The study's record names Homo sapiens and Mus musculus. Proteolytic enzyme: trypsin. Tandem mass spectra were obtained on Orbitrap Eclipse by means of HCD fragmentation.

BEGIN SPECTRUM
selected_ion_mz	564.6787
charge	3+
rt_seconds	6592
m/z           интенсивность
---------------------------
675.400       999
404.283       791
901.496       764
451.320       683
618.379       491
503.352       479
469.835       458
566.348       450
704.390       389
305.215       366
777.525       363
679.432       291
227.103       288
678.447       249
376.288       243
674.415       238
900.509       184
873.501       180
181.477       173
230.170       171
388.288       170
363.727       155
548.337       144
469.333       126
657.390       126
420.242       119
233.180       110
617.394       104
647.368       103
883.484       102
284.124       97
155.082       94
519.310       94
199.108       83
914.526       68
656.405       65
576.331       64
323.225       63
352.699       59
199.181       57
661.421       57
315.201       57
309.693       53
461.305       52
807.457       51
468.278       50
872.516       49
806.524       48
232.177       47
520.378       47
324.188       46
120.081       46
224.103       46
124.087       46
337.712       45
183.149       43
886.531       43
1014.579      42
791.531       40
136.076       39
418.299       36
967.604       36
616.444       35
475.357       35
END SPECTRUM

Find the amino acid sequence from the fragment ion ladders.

For the precursor at m/z 564.6787 in charge state 3+, the neutral mass is 1691.014 Da.

y ladder (C-terminus first), start = water + proton (19.018):
y1 451.320: +432.302 = K(+304.21)
y2 566.348: +115.028 = D
y3 679.432: +113.084 = L/I
Spacing between the final y ion and MH+: 1012.59 = an unassigned stretch

b series, read from the N-terminus, beginning at a proton (1.007):
b1 420.242: +419.235 = D with the terminal +304.21
b2 519.310: +99.068 = V
b3 647.368: +128.058 = Q
b4 704.390: +57.022 = G
b6 914.526: +210.136 = a gap that fits L/I + P (order open)

Given the precursor mass, the b ion at 914.526 and the y ion at 679.432 break bonds that are 99.07 apart: V

Reading, N- to C-terminus: [TMTpro]-DVQG[210.136 Da]VLDK[TMTpro] (unresolved stretches are given as masses). I and L are not distinguished.

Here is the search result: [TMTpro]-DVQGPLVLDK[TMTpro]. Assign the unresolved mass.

PL accounts for the 210.136 gap (calc. 210.137).
Total: 1691.011 Da calculated, 1691.014 Da from the precursor.

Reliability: 0.99
Peak assignments:
cleaved tag 305.215
b1+ 420.242
y1+ 451.320
b2+ 519.310
y2-H2O+ 548.337
y2+ 566.348
b3+ 647.368
y3-H2O+ 661.421
y3+ 679.432
b4+ 704.390
a6+ 886.531
b6+ 914.526